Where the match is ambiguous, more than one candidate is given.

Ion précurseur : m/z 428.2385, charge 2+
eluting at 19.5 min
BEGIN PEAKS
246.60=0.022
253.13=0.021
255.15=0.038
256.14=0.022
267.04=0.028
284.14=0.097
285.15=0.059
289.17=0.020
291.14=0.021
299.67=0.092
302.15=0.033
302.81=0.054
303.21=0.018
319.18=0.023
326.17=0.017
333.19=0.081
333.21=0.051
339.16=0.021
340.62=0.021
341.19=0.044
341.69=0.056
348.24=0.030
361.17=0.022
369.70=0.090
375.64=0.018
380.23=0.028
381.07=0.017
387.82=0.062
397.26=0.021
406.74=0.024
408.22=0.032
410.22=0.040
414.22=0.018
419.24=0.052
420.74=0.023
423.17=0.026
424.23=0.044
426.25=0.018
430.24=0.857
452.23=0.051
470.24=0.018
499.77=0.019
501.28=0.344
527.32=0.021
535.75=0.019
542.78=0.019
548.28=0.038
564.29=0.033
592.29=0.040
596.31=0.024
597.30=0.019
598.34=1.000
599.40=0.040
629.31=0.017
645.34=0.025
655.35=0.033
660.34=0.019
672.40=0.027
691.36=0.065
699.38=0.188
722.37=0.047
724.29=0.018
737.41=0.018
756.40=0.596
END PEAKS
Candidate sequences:
* VGTPAPWK	secure, 99%
Chemical formula: C41H62N10O10
Monoisotopic mass: 854.4650 Da
Mass error: -3.0 ppm
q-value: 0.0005
Measured neutral mass: 854.462 Da
Residues the ladder does not order: W7-K8
Interpreted peaks: 256.14 (int. PW-CO), 284.14 (int. PW), 299.67 (y5^2), 333.19 (y2), 341.19 (y6-H2O^2), 369.70 (y7-H2O^2), 408.22 (b5-H2O), 419.24 (precursor-H2O^2), 430.24 (y3), 452.23 (int. PAPW), 501.28 (y4), 598.34 (y5), 691.36 (b7-H2O), 699.38 (y6), 756.40 (y7)

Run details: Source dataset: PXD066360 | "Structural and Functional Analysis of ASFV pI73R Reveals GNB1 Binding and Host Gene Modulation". Sample organism: Sus scrofa domesticus. Sample details: strain: WSL (wild boar lung cell line); material: cells; genotype: overexpression of ASFV pI73R-GFP. Proteolysis: trypsin. The peptides were measured on timsTOF Pro.